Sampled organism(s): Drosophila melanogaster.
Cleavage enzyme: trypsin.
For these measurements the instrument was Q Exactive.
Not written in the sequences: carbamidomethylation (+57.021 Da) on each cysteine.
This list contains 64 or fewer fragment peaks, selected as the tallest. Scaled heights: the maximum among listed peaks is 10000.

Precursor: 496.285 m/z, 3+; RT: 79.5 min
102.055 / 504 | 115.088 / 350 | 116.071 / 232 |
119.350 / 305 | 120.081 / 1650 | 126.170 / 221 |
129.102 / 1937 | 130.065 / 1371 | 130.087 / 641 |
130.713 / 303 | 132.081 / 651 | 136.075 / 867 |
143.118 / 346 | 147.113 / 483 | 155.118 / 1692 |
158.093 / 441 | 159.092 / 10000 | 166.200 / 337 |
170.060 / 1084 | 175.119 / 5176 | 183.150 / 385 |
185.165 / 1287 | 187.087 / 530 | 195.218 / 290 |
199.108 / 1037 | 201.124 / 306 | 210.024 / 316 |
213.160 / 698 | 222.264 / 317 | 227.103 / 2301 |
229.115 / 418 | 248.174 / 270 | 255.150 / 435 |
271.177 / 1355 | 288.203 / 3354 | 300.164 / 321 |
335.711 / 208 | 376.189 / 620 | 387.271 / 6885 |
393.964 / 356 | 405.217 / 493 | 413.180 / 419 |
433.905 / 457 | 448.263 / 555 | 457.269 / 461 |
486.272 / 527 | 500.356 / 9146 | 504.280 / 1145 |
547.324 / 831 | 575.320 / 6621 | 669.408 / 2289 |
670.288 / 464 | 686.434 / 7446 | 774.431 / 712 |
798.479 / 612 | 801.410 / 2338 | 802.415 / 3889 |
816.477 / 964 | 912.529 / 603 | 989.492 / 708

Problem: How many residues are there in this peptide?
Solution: Peptide length = 12 residues.

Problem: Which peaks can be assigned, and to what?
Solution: 175.119 y1; 288.203 y2; 387.271 y3; 500.356 y4; 686.434 y5; 912.529 y7; 405.217 b3; 504.280 b4; 575.320 b5; 801.410 b7; 158.093 y1-17; 271.177 y2-17; 669.408 y5-17; 486.272 b4-18; 248.174 a2; 547.324 a5; 185.165 internal LV-28; 199.108 internal PE-28; 213.160 internal LV; 227.103 internal PE; 376.189 internal FEV; 413.180 internal PEW; 102.055 imm(E); 120.081 imm(F); 159.092 imm(W)

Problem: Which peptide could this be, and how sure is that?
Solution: KFEVAPEWLVLR
How sure: 0.99
Alternatives: -

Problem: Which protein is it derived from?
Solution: IQ motif and ubiquitin-like domain-containing protein (Dmel\CG13855, Q9VD15), residues 88 to 99.

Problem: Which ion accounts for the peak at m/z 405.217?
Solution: Ion: b3. m/z: 405.217. Corresponds to the first 3 residues (KFE), charge 1+.

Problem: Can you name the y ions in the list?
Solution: y1, y2, y3, y4, y5 and y7.